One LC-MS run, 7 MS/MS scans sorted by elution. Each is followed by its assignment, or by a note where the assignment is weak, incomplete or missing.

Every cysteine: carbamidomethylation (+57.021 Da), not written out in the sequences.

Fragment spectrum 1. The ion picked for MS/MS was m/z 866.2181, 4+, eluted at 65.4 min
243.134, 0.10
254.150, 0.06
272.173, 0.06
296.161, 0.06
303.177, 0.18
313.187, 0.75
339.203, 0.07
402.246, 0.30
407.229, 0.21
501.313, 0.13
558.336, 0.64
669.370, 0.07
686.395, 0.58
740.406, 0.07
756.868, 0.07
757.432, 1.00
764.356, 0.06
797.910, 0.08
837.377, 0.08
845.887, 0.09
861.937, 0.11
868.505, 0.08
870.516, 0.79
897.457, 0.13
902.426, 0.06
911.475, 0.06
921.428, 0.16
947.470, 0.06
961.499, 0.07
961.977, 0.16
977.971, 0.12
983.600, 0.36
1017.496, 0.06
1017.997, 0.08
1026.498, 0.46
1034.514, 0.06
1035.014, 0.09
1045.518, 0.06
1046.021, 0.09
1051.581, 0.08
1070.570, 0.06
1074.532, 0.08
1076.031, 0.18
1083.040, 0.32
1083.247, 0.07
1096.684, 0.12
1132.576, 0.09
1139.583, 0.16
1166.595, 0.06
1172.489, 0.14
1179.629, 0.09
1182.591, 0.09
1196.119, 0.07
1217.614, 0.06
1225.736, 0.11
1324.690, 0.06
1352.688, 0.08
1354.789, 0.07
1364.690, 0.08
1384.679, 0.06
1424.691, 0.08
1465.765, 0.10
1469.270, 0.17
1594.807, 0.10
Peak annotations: 303.177 -> y2 +QR, 402.246 -> y3 +V, 501.313 -> y4 +V, 558.336 -> y5 +G, 686.395 -> y6 +Q, 757.432 -> y7 +A, 870.516 -> y8 +L, 983.600 -> y9 +L, 1096.684 -> y10 +L, 1225.736 -> y11 +E, 1469.270 -> y27^2, 313.187 -> b3 +NVV, 1182.591 -> b22^2, 669.370 -> y6-NH3, 740.406 -> y7-NH3, 296.161 -> b3-NH3, 243.134 -> internal-LE, 339.203 -> internal-PLQ
Possible sequences:
1. NVVPLPLQSSADRDTALEQAEELLLAQGVVQR as its M+2 isotope: good, 90%
From protein: Pyruvate kinase (pyk1, Q0KE55) | Residues: 419-450 | Order not fixed by the main ion series: N1-V3, P4-L5, P6-E21, Q31-R32

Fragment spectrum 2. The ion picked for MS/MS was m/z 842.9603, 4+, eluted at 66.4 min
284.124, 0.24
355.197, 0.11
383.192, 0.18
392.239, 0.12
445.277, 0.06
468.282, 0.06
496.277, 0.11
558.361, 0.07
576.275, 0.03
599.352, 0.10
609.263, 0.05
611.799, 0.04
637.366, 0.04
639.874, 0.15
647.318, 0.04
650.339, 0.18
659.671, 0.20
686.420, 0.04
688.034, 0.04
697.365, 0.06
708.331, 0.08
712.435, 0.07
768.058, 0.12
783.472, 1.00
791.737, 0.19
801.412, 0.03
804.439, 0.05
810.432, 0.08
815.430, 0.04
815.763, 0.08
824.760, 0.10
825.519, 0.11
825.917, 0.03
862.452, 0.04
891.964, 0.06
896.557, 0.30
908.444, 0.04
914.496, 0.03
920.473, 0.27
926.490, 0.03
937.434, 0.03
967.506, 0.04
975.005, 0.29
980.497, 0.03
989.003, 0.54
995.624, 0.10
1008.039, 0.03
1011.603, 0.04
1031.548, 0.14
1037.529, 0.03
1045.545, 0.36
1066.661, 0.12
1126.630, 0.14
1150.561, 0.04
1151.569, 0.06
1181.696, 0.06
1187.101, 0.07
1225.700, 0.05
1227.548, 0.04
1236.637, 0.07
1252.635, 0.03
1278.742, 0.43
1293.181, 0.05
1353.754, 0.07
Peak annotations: 445.277 -> y5, 558.361 -> y6 +L, 686.420 -> y7 +Q, 783.472 -> y8 +P, 392.239 -> y8^2, 896.557 -> y9 +L, 995.624 -> y10 +V, 1066.661 -> y11 +A, 1181.696 -> y12 +D, 1278.742 -> y13 +P, 639.874 -> y13^2, 1008.039 -> y19^2, 599.352 -> b5, 712.435 -> b6 +I, 825.519 -> b7 +L, 1011.603 -> b8 +W, 1126.630 -> b9 +D, 1225.700 -> b10 +V, 1353.754 -> b11 +Q, 810.432 -> b13^2 +HE, 891.964 -> b14^2 +Y, 920.473 -> b15^2 +G, 989.003 -> b16^2 +H, 659.671 -> b16^3, 1045.545 -> b17^2 +I, 697.365 -> b17^3, 768.058 -> b19^3 +PD, 1187.101 -> b20^2 +A, 791.737 -> b20^3, 1236.637 -> b21^2 +V, 824.760 -> b21^3, 1293.181 -> b22^2 +L, 862.452 -> b22^3, 980.497 -> b16-NH3^2, 284.124 -> internal-PDA, 383.192 -> internal-PDAV, 496.277 -> internal-PDAVL
Possible sequences:
1. TRLIDILWDVQHEYGHIPDAVLPQLGAGLK as its M+1 isotope: firm, 99%
From protein: NAD-reducing hydrogenase HoxS subunit alpha (hoxF, P22317) | Residues: 17-46 | Order not fixed by the main ion series: T1-D5, H12-E13, G26-K30

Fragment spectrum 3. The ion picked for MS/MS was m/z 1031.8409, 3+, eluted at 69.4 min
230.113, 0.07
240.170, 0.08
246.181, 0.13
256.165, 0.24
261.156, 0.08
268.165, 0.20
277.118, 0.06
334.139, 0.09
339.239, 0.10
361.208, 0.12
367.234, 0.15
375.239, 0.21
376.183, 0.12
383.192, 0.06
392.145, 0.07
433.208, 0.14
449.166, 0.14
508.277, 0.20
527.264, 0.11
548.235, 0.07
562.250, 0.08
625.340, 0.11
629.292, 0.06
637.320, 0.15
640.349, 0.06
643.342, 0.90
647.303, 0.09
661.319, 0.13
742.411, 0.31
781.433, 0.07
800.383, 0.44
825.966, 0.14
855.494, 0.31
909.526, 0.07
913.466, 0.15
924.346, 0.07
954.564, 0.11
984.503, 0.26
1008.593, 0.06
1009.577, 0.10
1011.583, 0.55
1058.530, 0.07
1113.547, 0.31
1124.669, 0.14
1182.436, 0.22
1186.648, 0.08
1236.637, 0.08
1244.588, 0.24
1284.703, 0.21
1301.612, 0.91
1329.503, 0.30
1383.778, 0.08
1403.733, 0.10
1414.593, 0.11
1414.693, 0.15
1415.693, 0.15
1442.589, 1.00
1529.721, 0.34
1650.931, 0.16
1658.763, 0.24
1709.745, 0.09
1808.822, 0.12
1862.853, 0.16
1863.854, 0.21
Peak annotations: 261.156 -> y3 +GGK, 376.183 -> y4 +D, 643.342 -> y7 +PAV, 742.411 -> y8 +V, 855.494 -> y9 +L, 954.564 -> y10 +V, 1011.583 -> y11 +G, 1124.669 -> y12 +I, 1284.703 -> y13 +C, 1383.778 -> y14 +V, 1650.931 -> y17 +PGL, 825.966 -> y17^2, 924.346 -> b8, 1182.436 -> b10 +EE, 1329.503 -> b11 +F, 1442.589 -> b12 +L, 1709.745 -> b15 +PGL, 1808.822 -> b16 +V, 1414.593 -> a12, 268.165 -> internal-LPG, 277.118 -> internal-EF, 367.234 -> internal-PGLV, 383.192 -> internal-PAVD, 527.264 -> internal-PGLVC, 640.349 -> internal-PGLVCI
Possible sequences:
1. RDGYAMDDEEFLPGLVCIGVLVPAVDGGK as its M+1 isotope: firm, 99%
From protein: IclR family transcriptional regulator (H16_B1889, Q0K003) | Residues: 196-224 | Order not fixed by the main ion series: R1-D8, P13-L15, P23-V25, G27-K29

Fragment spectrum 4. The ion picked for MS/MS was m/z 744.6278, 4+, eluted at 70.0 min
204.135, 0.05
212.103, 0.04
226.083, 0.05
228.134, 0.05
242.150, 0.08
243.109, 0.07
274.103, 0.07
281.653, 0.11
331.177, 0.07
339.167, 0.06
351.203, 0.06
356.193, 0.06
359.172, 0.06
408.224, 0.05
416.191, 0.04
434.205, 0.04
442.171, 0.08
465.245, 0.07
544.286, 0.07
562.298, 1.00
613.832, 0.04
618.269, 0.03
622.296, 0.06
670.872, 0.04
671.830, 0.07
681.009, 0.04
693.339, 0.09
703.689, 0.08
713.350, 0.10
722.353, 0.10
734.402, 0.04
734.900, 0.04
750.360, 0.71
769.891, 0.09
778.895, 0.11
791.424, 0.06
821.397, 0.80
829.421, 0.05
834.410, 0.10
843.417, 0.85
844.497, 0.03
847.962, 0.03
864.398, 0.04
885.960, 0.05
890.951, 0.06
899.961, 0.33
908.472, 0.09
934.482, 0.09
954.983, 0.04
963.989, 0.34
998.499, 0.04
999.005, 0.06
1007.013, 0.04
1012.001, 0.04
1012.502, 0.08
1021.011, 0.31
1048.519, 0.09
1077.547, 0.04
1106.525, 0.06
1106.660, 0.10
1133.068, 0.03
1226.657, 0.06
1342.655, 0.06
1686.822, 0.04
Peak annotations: 204.135 -> y2 +GK, 351.203 -> y3 +F, 408.224 -> y4 +G, 465.245 -> y5 +G, 562.298 -> y6 +P, 281.653 -> y6^2, 693.339 -> y7 +M, 750.360 -> y8 +G, 821.397 -> y9 +A, 934.482 -> y10 +L, 1048.519 -> y11 +N, 274.103 -> b3 +DGT, 864.398 -> b8, 1106.525 -> b10 +LE, 622.296 -> b11^2 +H, 1342.655 -> b12 +V, 671.830 -> b12^2, 722.353 -> b13^2 +T, 778.895 -> b14^2 +L, 843.417 -> b15^2 +E, 899.961 -> b16^2 +L, 963.989 -> b17^2 +Q, 1021.011 -> b18^2 +N, 681.009 -> b18^3, 1077.547 -> b19^2 +L, 442.171 -> b4-H2O, 713.350 -> b13-H2O^2, 769.891 -> b14-H2O^2, 834.410 -> b15-H2O^2, 890.951 -> b16-H2O^2, 954.983 -> b17-H2O^2, 1012.001 -> b18-H2O^2, 1012.502 -> b18-NH3^2, 1133.068 -> b21-NH3^2, 212.103 -> internal-PGG, 228.134 -> internal-NL, 242.150 -> internal-LQ, 243.109 -> internal-QN, 356.193 -> internal-LQN, 359.172 -> internal-PGGF, 416.191 -> internal-PGGFG
Possible sequences:
1. DGTWPGHILEHVTLELQNLAGMPGGFGK as its M+1 isotope: firm, 99%
From protein: Cyanophycin synthetase (cphA', Q0KDJ9) | Residues: 76-103 | Order not fixed by the main ion series: D1-T3, W4-I8, L9-E10, G27-K28

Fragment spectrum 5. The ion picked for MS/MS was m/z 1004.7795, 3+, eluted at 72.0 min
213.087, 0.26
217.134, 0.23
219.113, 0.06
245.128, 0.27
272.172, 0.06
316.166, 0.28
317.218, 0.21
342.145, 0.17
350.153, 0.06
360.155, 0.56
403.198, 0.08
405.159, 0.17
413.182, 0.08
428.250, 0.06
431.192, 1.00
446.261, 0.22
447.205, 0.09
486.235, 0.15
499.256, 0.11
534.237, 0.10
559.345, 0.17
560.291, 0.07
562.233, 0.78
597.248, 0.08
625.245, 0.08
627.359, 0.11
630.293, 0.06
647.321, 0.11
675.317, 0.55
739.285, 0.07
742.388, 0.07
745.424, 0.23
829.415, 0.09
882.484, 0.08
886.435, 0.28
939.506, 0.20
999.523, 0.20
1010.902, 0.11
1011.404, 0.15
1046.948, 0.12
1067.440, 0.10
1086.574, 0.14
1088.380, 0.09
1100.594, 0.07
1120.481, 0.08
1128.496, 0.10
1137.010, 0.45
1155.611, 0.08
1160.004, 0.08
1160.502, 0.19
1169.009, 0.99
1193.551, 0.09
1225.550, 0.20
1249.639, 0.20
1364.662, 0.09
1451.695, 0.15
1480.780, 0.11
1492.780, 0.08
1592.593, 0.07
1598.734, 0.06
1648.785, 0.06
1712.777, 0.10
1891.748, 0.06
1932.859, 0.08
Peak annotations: 317.218 -> y3 +LGK, 446.261 -> y4 +E, 559.345 -> y5 +L, 745.424 -> y6 +W, 882.484 -> y7 +H, 939.506 -> y8 +G, 1086.574 -> y9 +F, 1249.639 -> y10 +Y, 1364.662 -> y11 +D, 1451.695 -> y12 +S, 1598.734 -> y13 +M[+15.9949], 1712.777 -> y14 +N, 1932.859 -> y16 +GY, 1046.948 -> y17^2 +C, 1120.481 -> y18^2 +F, 1169.009 -> y19^2 +P, 1225.550 -> y20^2 +L, 213.087 -> b2 +DP, 360.155 -> b3 +F, 431.192 -> b4 +A, 562.233 -> b5 +M, 675.317 -> b6 +L, 428.250 -> y4-H2O, 1648.785 -> y14-CH4SO, 1137.010 -> y19-CH4SO^2, 1160.004 -> y19-H2O^2, 1160.502 -> y19-NH3^2, 1193.551 -> y20-CH4SO^2, 342.145 -> b3-H2O, 413.182 -> b4-H2O, 403.198 -> a4, 534.237 -> a5, 647.321 -> a6, 217.134 -> internal-PF-CO, 219.113 -> internal-FA, 245.128 -> internal-PF, 316.166 -> internal-PFA, 350.153 -> internal-FAM, 405.159 -> internal-PFC, 447.205 -> internal-PFAM, 560.291 -> internal-PFAML, 625.245 -> internal-PFCGY, 739.285 -> internal-PFCGYN
Possible sequences:
1. DPFAMLPFCGYNM[+15.9949]SDYFGHWLELGK as its M+1 isotope: firm, 99%
From protein: Phosphoenolpyruvate carboxykinase [GTP] (pepck, Q0K5F4) | Residues: 471-495 | Order not fixed by the main ion series: D1-P2, G10-Y11, L23-K25

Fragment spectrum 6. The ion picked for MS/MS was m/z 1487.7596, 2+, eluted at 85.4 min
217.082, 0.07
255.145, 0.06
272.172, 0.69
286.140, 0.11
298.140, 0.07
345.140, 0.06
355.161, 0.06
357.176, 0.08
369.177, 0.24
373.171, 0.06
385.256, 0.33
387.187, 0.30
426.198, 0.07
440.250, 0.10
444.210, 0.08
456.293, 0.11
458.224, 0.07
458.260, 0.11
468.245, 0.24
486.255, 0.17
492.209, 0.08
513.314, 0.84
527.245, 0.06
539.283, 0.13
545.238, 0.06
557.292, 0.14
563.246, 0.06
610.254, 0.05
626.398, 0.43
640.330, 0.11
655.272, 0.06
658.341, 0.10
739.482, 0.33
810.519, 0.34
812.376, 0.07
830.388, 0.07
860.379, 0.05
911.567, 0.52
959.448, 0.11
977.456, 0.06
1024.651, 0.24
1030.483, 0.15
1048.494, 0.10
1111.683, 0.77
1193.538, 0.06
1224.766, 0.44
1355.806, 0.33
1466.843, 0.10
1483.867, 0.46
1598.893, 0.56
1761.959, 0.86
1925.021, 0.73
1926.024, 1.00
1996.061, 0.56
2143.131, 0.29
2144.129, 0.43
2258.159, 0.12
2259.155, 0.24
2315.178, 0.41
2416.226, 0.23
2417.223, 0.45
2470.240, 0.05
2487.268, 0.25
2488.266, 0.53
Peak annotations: 272.172 -> y2 +PR, 385.256 -> y3 +L, 456.293 -> y4 +A, 513.314 -> y5 +G, 626.398 -> y6 +L, 739.482 -> y7 +L, 810.519 -> y8 +A, 911.567 -> y9 +T, 1024.651 -> y10 +L, 1111.683 -> y11 +S, 1224.766 -> y12 +L, 1355.806 -> y13 +M, 1483.867 -> y14 +Q, 1598.893 -> y15 +D, 1761.959 -> y16 +Y, 1925.021 -> y17 +Y, 1996.061 -> y18 +A, 2143.131 -> y19 +F, 2258.159 -> y20 +D, 2315.178 -> y21 +G, 2416.226 -> y22 +T, 2487.268 -> y23 +A, 286.140 -> b3 +GLD, 387.187 -> b4 +T, 486.255 -> b5 +V, 557.292 -> b6 +A, 658.341 -> b7 +T, 830.388 -> b9 +GD, 977.456 -> b10 +F, 1048.494 -> b11 +A, 255.145 -> y2-NH3, 1466.843 -> y14-NH3, 2470.240 -> y23-NH3, 369.177 -> b4-H2O, 468.245 -> b5-H2O, 539.283 -> b6-H2O, 640.330 -> b7-H2O, 812.376 -> b9-H2O, 959.448 -> b10-H2O, 1030.483 -> b11-H2O, 1193.538 -> b12-H2O, 458.260 -> a5, 217.082 -> internal-DT, 345.140 -> internal-ATGD, 545.238 -> internal-FAYY, 1926.024 -> y17 13C, 2144.129 -> y19 13C, 2259.155 -> y20 13C, 2417.223 -> y22 13C, 2488.266 -> y23 13C
Possible sequences:
1. GLDTVATGDFAYYDQMLSLTALLGALPR as its M+2 isotope: firm, 99%
From protein: 5-methyltetrahydropteroyltriglutamate--homocysteine methyltransferase (metE, Q0K0V6) | Residues: 54-81 | Order not fixed by the main ion series: G1-D3, P27-R28

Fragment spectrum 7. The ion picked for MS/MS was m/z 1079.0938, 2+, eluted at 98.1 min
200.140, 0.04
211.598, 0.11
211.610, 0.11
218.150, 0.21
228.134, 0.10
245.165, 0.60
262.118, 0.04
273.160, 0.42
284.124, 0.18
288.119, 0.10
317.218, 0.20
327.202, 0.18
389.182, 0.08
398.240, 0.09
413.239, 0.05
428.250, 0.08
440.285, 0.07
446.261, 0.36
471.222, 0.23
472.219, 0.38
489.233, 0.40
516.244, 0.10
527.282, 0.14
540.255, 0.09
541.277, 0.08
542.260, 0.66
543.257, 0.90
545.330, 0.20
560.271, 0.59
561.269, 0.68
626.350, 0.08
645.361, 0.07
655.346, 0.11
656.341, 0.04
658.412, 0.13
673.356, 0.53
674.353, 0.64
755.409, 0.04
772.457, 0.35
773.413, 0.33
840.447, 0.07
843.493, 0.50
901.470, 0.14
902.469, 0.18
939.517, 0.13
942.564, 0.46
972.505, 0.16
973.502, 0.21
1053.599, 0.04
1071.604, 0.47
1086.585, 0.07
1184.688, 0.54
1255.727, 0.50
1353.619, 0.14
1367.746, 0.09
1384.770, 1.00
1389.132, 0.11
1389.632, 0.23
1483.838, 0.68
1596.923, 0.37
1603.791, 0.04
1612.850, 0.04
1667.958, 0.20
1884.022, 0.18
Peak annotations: 218.150 -> y2 +AK, 317.218 -> y3 +V, 446.261 -> y4 +E, 545.330 -> y5 +V, 658.412 -> y6 +L, 772.457 -> y7 +N, 843.493 -> y8 +A, 942.564 -> y9 +V, 1071.604 -> y10 +E, 1184.688 -> y11 +L, 1255.727 -> y12 +A, 1384.770 -> y13 +E, 1483.838 -> y14 +V, 1596.923 -> y15 +L, 1667.958 -> y16 +A, 389.182 -> b3 +[+27.9949]-VFN, 561.269 -> b5 +TA, 674.353 -> b6 +L, 773.413 -> b7 +V, 902.469 -> b8 +E, 973.502 -> b9 +A, 1086.585 -> b10 +L, 1612.850 -> b15, 200.140 -> y2-H2O, 428.250 -> y4-H2O, 1053.599 -> y10-H2O, 472.219 -> b4-H2O, 543.257 -> b5-H2O, 656.341 -> b6-H2O, 755.409 -> b7-H2O, 228.134 -> internal-NL, 262.118 -> internal-FN, 327.202 -> internal-NLV, 398.240 -> internal-VANL, 413.239 -> internal-ALVE
Possible sequences:
1. [+27.9949]-VFNTALVEALEVANLVEVAK: tentative, 40%
2. VFNT[+27.9949]ALVEALEVANLVEVAK: speculative, 5%
The fragments leave the site open.

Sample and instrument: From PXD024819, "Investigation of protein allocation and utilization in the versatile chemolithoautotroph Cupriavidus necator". The sample under study is from Cupriavidus necator H16. Sample conditions: strain: H16 (DSM 428); genome: GCA_000009285.2; material: whole cells; setting: chemostat steady state; medium: minimal medium, ammonium limitation (fructose carbon source); dilution rate: 0.20 per hour. The proteins were cleaved with trypsin. Spectra were recorded on Q Exactive HF using HCD fragmentation.